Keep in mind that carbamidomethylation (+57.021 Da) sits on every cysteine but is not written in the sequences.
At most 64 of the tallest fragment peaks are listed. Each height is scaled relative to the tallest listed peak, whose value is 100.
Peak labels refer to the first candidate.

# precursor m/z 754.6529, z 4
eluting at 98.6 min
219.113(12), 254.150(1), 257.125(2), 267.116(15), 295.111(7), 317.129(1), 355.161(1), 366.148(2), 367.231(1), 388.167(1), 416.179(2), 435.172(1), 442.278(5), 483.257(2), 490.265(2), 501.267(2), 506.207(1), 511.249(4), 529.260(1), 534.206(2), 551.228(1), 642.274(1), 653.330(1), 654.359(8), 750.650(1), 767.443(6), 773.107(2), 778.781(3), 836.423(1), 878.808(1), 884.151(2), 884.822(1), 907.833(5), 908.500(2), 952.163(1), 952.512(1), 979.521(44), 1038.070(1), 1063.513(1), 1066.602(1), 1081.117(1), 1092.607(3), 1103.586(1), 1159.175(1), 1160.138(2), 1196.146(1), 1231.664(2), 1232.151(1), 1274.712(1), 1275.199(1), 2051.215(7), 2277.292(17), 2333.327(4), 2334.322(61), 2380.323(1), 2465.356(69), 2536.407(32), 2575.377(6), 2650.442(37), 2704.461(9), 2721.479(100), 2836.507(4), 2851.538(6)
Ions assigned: 2051.215 -> y21 | 2277.292 -> y23 | 2334.322 -> y24 | 778.781 -> y24^3 | 2465.356 -> y25 | 2536.407 -> y26 | 2650.442 -> y27 | 884.151 -> y27^3 | 2721.479 -> y28 | 907.833 -> y28^3 | 295.111 -> b2 | 366.148 -> b3 | 551.228 -> b5 | 2704.461 -> y28-NH3 | 534.206 -> b5-NH3 | 267.116 -> a2 | 257.125 -> int. ANA | 317.129 -> int. MAN | 388.167 -> int. MANA | 442.278 -> int. RTLA
Possible peptides:
* YMANAMGPEGVRVNAISAGPIRTLAASGIK (0.60)
* something unlisted (0.40)
Observed mass: 3014.582 Da

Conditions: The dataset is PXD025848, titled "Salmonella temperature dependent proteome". The specimen is from Salmonella enterica subsp. enterica serovar Typhimurium str. 14028S. Sample details: strain: 14028s (NCTC 12023); genotype: wild type; material: whole cell lysate; treatment: growth temperature 20 °C; medium: LB medium. The protein sample was treated with trypsin for digestion. MS instrument: Q Exactive.